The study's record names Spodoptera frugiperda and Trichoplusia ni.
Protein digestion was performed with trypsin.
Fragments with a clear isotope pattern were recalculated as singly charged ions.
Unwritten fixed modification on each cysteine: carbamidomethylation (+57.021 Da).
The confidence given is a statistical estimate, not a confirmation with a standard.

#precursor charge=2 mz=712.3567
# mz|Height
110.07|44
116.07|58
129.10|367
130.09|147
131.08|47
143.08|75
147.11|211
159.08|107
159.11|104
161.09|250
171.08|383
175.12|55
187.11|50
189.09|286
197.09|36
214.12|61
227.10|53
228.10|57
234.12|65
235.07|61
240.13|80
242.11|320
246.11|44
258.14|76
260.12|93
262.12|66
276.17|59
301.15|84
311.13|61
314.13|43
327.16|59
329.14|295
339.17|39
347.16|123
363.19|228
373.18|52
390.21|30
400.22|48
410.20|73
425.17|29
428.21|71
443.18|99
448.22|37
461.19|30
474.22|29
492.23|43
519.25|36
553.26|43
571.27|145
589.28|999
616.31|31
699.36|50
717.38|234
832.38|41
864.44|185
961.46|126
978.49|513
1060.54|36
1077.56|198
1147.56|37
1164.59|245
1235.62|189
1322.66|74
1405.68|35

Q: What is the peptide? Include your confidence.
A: TSASVNFKPESEK 99%

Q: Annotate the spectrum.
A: [(129.10, "y1-H2O+"), (130.09, "y1-NH3+"), (131.08, "internal-SA-CO"), (147.11, "y1+"), (159.08, "internal-SA"), (159.11, "internal-SV-CO"), (161.09, "a2+"), (171.08, "b2-H2O+"), (187.11, "internal-SV"), (189.09, "b2+"), (214.12, "internal-VN"), (227.10, "internal-PE"), (228.10, "internal-SAS-H2O"), (234.12, "internal-NF-CO"), (242.11, "b3-H2O+"), (246.11, "internal-SAS"), (258.14, "y2-H2O+"), (260.12, "b3+"), (262.12, "internal-NF"), (276.17, "internal-FK"), (301.15, "internal-SVN"), (314.13, "internal-PES"), (329.14, "b4-H2O+"), (347.16, "b4+"), (363.19, "y3+"), (390.21, "internal-NFK"), (428.21, "b5-H2O+"), (443.18, "internal-PESE"), (448.22, "internal-SVNF"), (474.22, "y4-H2O+"), (492.23, "y4+"), (571.27, "y5-H2O+"), (589.28, "y5+"), (699.36, "y6-H2O+"), (717.38, "y6+"), (864.44, "y7+"), (961.46, "y8-NH3+"), (978.49, "y8+"), (1060.54, "y9-NH3+"), (1077.56, "y9+"), (1147.56, "y10-NH3+"), (1164.59, "y10+"), (1235.62, "y11+"), (1322.66, "y12+")]